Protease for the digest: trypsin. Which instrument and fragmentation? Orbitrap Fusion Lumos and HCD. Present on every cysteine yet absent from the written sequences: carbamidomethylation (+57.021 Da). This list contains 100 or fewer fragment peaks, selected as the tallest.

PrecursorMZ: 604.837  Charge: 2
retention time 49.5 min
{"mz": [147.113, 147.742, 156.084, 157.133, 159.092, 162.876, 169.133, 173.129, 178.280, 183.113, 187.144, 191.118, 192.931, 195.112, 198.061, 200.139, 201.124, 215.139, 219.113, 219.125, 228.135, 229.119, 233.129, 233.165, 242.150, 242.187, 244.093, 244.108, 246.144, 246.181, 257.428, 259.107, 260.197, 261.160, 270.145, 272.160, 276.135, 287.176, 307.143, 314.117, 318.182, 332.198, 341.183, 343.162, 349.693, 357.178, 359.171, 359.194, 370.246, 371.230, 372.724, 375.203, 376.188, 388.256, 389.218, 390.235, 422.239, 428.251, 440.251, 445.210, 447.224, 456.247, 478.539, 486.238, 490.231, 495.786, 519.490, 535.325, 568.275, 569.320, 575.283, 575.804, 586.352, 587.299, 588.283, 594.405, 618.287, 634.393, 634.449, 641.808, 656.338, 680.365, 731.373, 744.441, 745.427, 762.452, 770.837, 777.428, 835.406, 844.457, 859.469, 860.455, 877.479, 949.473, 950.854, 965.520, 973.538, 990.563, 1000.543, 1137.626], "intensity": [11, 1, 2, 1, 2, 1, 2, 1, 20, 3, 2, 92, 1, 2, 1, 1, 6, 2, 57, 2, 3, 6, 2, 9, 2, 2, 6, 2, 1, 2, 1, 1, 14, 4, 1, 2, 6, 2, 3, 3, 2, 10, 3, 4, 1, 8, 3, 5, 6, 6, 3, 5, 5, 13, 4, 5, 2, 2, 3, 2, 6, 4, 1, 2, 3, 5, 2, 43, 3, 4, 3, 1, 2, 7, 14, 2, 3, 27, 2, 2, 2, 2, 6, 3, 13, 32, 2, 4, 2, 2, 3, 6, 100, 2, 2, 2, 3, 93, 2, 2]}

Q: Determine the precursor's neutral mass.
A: Computed: 1207.659 Da. Method: (m/z − 1.00728) × 2.

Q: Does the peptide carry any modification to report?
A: No reportable modification.

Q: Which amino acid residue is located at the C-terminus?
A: K, that is, lysine.

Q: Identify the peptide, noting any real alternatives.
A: {"AFLDQVFQLK": 0.99}

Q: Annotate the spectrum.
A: 147.11 = y1, 260.20 = y2, 388.26 = y3, 535.33 = y4, 634.39 = y5, 762.45 = y6, 877.48 = y7, 990.56 = y8, 495.79 = y8^2, 1137.63 = y9, 569.32 = y9^2, 219.11 = b2, 332.20 = b3, 447.22 = b4, 575.28 = b5, 949.47 = b8, 242.19 = y2-H2O, 370.25 = y3-H2O, 371.23 = y3-NH3, 745.43 = y6-NH3, 859.47 = y7-H2O, 860.46 = y7-NH3, 973.54 = y8-NH3, 656.34 = b6-H2O, 191.12 = a2, 200.14 = int(QV-CO), 201.12 = int(LD-CO), 228.14 = int(QV), 229.12 = int(LD), 233.17 = int(FL-CO), 242.15 = int(QL), 244.09 = int(DQ), 261.16 = int(FL), 276.14 = int(FQ), 343.16 = int(DQV), 357.18 = int(LDQ), 375.20 = int(QVF), 376.19 = int(FLD), 389.22 = int(FQL), 456.25 = int(LDQV), 490.23 = int(DQVF)